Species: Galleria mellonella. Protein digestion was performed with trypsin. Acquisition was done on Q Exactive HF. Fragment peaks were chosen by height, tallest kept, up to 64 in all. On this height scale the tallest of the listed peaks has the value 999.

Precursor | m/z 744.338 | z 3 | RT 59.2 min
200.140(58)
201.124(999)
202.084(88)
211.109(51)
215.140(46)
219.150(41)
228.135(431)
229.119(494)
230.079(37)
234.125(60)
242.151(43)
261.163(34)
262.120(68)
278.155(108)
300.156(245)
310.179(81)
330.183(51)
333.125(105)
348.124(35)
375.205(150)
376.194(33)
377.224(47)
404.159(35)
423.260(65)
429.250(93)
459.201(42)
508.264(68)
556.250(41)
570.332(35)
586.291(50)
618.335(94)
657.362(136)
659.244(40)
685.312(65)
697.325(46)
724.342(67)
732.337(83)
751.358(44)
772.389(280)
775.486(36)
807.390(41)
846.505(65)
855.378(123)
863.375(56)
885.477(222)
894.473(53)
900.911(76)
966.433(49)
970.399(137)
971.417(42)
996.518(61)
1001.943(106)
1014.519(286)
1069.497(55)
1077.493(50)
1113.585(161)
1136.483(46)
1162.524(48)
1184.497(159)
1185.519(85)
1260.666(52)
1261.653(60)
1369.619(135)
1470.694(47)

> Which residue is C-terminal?
K, lysine.

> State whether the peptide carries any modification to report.
Yes, this peptide has carbamidomethylation on K9.

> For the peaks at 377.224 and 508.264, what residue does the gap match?
Gap of 131.040 observed, consistent with residue mass 131.040 for methionine (M).

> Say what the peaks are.
y2+ (278.155) | y3+ (377.224) | y4+ (508.264) | y6+ (724.342) | y7+ (855.378) | y8+ (970.399) | y10+ (1184.497) | y11+ (1369.619) | y11++ (685.312) | y15++ (900.911) | y16++ (966.433) | y17++ (1001.943) | b2+ (229.119) | b3+ (300.156) | b10+ (1162.524) | b2-H2O+ (211.109) | a2+ (201.124) | int SN (202.084) | int MSN (333.125) | int MSE (348.124) | int AMSN (404.159)

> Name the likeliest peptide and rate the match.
{"DLAMSNMVK[+57.0215]DVDMSEMVMK": "fairly high"}

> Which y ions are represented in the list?
y2, y3, y4, y6, y7, y8, y10, y11, y15, y16 and y17.